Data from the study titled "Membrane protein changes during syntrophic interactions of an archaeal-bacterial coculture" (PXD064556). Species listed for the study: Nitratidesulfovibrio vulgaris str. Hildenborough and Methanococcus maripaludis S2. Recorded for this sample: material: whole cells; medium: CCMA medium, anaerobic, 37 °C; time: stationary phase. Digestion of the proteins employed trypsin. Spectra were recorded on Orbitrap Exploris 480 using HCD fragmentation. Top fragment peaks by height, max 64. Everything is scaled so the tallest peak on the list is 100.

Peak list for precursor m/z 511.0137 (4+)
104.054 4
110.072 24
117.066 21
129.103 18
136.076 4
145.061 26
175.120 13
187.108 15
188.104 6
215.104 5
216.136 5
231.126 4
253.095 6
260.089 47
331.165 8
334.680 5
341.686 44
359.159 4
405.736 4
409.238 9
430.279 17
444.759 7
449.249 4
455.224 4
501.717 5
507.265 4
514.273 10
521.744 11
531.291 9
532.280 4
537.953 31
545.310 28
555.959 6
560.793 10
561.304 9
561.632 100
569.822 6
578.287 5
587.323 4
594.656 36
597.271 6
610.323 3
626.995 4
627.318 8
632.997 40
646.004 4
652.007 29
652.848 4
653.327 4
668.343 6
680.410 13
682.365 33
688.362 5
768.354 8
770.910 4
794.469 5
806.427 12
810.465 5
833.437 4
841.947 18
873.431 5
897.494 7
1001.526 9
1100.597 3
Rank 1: SGDVAAMRDQLSKHDAALR, 0.99
Modifications: none
Molecular formula: C83H141N29O29S
Mass error: +4.2 ppm
Share of listed intensity explained: 76%
Cleavages seen: 13 of 18
Protein: TPR domain protein (DVU_1930, Q72AR2)
Protein positions: 90-108
Species: Nitratidesulfovibrio vulgaris
Neutral mass: 2040.026 Da
Order taken from the database: M7-D9, Q10-L11, A16-L18
What each peak is:
| m/z | ion |
|---|---|
| 104.054 | imm M |
| 110.072 | imm H |
| 117.066 | a2 |
| 145.061 | b2 |
| 175.120 | y1 |
| 187.108 | DV-28 internal |
| 215.104 | DV internal |
| 216.136 | SK internal |
| 253.095 | HD internal |
| 260.089 | b3 |
| 331.165 | a4 |
| 341.686 | y6^2+ |
| 359.159 | b4 |
| 405.736 | y7^2+ |
| 430.279 | y4 |
| 449.249 | y8^2+ |
| 514.273 | y13^3+ |
| 537.953 | y14^3+ |
| 545.310 | y5 |
| 561.304 | y10-17^2+ |
| 561.632 | y15^3+ |
| 569.822 | y10^2+ |
| 594.656 | y16^3+ |
| 632.997 | y17^3+ |
| 652.007 | y18^3+ |
| 682.365 | y6 |
| 770.910 | y13^2+ |
| 806.427 | y14^2+ |
| 810.465 | y7 |
| 833.437 | y15-17^2+ |
| 841.947 | y15^2+ |
| 897.494 | y8 |